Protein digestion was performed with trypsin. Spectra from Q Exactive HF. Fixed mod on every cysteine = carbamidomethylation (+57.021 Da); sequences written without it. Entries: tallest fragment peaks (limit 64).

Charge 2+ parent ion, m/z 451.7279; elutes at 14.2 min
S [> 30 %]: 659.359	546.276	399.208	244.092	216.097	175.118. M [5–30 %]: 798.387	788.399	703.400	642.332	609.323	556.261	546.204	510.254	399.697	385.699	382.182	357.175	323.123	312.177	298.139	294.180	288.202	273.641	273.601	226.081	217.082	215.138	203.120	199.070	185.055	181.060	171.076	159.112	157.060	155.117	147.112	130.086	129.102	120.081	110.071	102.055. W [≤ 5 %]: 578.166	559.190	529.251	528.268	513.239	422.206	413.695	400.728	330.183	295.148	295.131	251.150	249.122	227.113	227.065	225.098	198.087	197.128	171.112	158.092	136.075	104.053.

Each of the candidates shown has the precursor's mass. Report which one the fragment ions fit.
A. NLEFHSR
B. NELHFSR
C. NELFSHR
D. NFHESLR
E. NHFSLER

Selected: C, NELFSHR. The b and y ion matches total 6 for A, 8 for B, 10 for C, 3 for D and 2 for E.

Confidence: secure
Peak identities: 546.28: y_4, 659.36: y_5, 244.09: b_2, 216.10: a_2, 399.21: y_3, 175.12: y_1, 120.08: imm(F), 102.06: imm(E), 226.08: b_2-H2O, 357.18: b_3, 110.07: imm(H), 788.40: y_6, 312.18: y_2, 385.70: y_6-H2O++, 642.33: y_5-NH3, 382.18: y_3-NH3, 273.64: y_4++, 225.10: int(SH), 227.07: b_2-NH3, 295.15: y_2-NH3, 330.18: y_5++, 528.27: y_4-H2O, 158.09: y_1-NH3, 529.25: y_4-NH3